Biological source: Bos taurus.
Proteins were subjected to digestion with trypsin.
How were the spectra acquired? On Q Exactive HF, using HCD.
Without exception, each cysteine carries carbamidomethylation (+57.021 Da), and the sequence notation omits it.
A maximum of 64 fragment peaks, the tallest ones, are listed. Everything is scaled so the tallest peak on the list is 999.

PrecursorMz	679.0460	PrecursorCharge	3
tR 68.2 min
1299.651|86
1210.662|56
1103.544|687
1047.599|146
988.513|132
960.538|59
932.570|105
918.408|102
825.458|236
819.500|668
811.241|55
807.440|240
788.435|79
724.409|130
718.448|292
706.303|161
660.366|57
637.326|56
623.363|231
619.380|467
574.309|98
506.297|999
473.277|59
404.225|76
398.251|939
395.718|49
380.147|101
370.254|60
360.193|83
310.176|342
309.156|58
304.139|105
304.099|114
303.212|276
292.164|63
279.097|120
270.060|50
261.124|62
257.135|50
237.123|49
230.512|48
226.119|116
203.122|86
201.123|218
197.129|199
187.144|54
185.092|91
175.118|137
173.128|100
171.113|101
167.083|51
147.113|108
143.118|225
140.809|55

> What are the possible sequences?
RLQPQTTYDITVLPVYK
Assignment confidence: 0.99
Other contenders: none

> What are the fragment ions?
147.113 = y1 | 173.128 = int. TV-CO | 197.129 = int. PV | 201.123 = int. TV | 226.119 = int. QP | 279.097 = int. YD | 292.164 = y2-H2O | 310.176 = y2 | 360.193 = int. PVY | 370.254 = a3 | 380.147 = int. TYD | 398.251 = b3 | 404.225 = b7-H2O^2+ | 473.277 = int. LPVY | 506.297 = y4 | 619.380 = y5 | 623.363 = b5 | 706.303 = int. PQTTYD | 718.448 = y6 | 724.409 = b6 | 807.440 = b7-H2O | 819.500 = y7 | 825.458 = b7 | 932.570 = y8 | 988.513 = b8 | 1047.599 = y9 | 1103.544 = b9 | 1210.662 = y10 | 1299.651 = b11-H2O

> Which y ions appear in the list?
y1, y2, y4, y5, y6, y7, y8, y9 and y10.

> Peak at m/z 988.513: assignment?
The peak at m/z 988.513 is b8: the first 8 residues (RLQPQTTY), charge 1+.

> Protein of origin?
Collagen alpha-1(XII) chain (COL12A1, F1N401), residues 1054 to 1070.